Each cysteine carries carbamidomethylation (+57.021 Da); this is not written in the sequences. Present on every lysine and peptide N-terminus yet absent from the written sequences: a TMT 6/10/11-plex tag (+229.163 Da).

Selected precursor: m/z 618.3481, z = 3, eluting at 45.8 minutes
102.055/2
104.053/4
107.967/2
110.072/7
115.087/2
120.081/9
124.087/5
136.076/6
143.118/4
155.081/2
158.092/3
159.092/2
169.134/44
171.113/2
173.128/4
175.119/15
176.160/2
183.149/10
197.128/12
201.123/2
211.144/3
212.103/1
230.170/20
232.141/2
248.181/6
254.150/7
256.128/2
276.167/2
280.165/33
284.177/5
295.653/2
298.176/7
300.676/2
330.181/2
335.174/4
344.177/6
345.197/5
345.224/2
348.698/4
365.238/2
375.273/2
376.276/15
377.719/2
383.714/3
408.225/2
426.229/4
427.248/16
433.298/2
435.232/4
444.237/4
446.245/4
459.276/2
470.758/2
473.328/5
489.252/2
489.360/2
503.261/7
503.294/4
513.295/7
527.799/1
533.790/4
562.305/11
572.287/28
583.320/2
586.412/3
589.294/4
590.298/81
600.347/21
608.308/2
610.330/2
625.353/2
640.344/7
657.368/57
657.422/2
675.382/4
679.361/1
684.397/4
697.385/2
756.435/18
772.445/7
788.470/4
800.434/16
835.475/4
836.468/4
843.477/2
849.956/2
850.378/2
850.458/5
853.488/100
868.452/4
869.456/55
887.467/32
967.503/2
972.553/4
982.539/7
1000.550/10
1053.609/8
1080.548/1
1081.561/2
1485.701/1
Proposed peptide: DTGSPISIPVGPGTLGR (confidence 99%)
Formula: C78[13C]4H138N21[15N]O26
Cleavages seen: 14 of 16
Neutral mass: 1852.022 Da
Residues the ladder does not order: P5-I6, G13-T14
Interpreted peaks:
853.488  y9
590.298  b4
657.368  y7
869.456  b7-H2O
169.134  internal-PV-CO
280.165  internal-SPI-H2O
887.467  b7
572.287  b4-H2O
600.347  y6
230.170  intact tag
756.435  y8
800.434  b6
427.248  y9++
175.119  y1
197.128  internal-PV
562.305  a4
183.149  internal-PI-CO
1000.550  b8
1053.609  y11
982.539  b8-H2O
298.176  internal-SPI
640.344  y7-NH3
772.445  a6
254.150  internal-PVG
503.261  b3
345.197  b1
503.294  y5
836.468  y9-NH3
446.245  b2
972.553  a8
173.128  internal-IS-CO
143.118  internal-LG-CO
835.475  y9-H2O
158.092  y1-NH3
211.144  internal-PI
155.081  internal-GP
232.141  y2
345.224  y3
171.113  internal-LG
300.676  y6++
408.225  internal-PVGPG
583.320  y6-NH3
201.123  internal-IS
256.128  internal-PGT
212.103  internal-GPG

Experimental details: Biological source: Eriocheir sinensis. Androgenic glands ground in liquid nitrogen, sonicated in lysis buffer, proteins digested; peptides likely fractionated and analysed by LC-MS/MS on a Q Exactive HF. Recorded for this sample: material: androgenic gland. Cleaved with trypsin. Mass spectrometer Q Exactive HF, fragmentation HCD.